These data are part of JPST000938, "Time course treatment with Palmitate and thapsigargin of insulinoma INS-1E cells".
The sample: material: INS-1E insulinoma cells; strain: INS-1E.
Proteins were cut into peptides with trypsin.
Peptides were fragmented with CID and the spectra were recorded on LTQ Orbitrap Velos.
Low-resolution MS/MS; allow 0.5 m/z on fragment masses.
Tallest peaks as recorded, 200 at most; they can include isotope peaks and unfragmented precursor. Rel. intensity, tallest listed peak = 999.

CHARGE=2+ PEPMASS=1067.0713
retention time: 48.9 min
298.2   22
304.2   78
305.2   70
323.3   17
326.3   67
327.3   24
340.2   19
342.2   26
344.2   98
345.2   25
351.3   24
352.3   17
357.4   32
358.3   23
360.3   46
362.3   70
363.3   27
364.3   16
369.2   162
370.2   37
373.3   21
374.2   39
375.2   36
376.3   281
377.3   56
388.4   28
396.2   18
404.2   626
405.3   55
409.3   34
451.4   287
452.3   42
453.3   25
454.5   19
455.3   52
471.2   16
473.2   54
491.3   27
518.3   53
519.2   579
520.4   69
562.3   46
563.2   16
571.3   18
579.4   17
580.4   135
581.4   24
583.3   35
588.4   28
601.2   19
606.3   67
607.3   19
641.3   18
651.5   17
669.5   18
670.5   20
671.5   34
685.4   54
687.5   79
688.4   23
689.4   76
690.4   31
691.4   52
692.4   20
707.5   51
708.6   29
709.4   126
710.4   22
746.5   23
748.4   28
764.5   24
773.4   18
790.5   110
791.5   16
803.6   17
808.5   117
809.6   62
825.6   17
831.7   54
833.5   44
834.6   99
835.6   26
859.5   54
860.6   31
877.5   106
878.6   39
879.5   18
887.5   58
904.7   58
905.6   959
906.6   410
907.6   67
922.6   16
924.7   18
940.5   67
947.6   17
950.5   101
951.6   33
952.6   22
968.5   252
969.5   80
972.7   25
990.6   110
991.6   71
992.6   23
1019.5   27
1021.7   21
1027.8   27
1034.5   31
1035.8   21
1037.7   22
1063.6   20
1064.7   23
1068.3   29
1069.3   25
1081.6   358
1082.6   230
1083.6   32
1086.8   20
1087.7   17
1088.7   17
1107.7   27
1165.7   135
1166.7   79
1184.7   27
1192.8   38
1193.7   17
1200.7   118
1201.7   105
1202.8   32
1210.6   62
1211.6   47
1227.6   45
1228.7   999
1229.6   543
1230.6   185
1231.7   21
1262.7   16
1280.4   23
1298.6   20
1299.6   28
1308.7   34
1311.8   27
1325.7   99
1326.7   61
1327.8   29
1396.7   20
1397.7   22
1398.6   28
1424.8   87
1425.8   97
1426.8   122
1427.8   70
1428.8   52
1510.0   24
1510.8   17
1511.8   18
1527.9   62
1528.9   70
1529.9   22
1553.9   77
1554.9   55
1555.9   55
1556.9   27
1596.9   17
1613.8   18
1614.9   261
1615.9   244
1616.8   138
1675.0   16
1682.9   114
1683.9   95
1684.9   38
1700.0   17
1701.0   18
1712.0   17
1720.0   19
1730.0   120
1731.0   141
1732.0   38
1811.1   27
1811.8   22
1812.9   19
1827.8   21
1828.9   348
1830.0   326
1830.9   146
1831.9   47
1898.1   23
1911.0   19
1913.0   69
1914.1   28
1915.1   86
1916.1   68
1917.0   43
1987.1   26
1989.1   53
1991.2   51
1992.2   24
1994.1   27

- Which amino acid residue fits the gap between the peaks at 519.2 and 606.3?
  Gap 87.1: serine (S), residue mass 87.0.

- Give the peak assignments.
  a1 (376.3), b1 (404.2), b1 isotope (405.3), y1 (451.4), y1 isotope (452.3), a2 (491.3), b2 (519.2), b2 isotope (520.4), y2 (580.4), y2 isotope (581.4), b3-H2O (588.4), b3 (606.3), b3 isotope (607.3), b4-H2O (689.4), y3-H2O (691.4), b4 (707.5), b4 isotope (708.6), y3 (709.4), y3 isotope (710.4), b5-H2O or y4-H2O (790.5), b5 or y4 (808.5), y5-H2O (887.5), y5 (905.6), y5 isotope (906.6), a6 (940.5), b6-H2O (950.5), b6-H2O isotope (951.6), b6 (968.5), b6 isotope (969.5), b7-H2O (1063.6), b7 (1081.6), b7 isotope (1082.6), y7 (1165.7), y7 isotope (1166.7), a8 (1200.7), b8-H2O (1210.6), b8-H2O isotope (1211.6), b8 (1228.7), b8 isotope (1229.6), y8 or b9 (1325.7), b10 (1424.8), b10 isotope (1425.8), y9 (1426.8), y9 isotope (1427.8), y10 (1527.9), y10 isotope (1528.9), b11 (1553.9), b11 isotope (1554.9), y11 (1614.9), y11 isotope (1615.9), b12 (1682.9), b12 isotope (1683.9), y12 (1730.0), y12 isotope (1731.0)

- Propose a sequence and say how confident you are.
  {"[iTRAQ8plex]-VDSTTC[Carbamidomethyl]LFPVEEK[iTRAQ8plex]": "99%"}

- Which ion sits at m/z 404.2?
  The peak at m/z 404.2 comes from b1, that is, the first residue (V), charge 1+.

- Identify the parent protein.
  Glutamine--fructose-6-phosphate aminotransferase [isomerizing] 1 (Gfpt1, P82808, Rattus norvegicus), residues 241 to 253.

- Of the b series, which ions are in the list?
  b1, b2, b3, b4, b6, b7, b8, b10, b11 and b12.

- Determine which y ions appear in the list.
  y1, y2, y3, y5, y7, y9, y10, y11 and y12.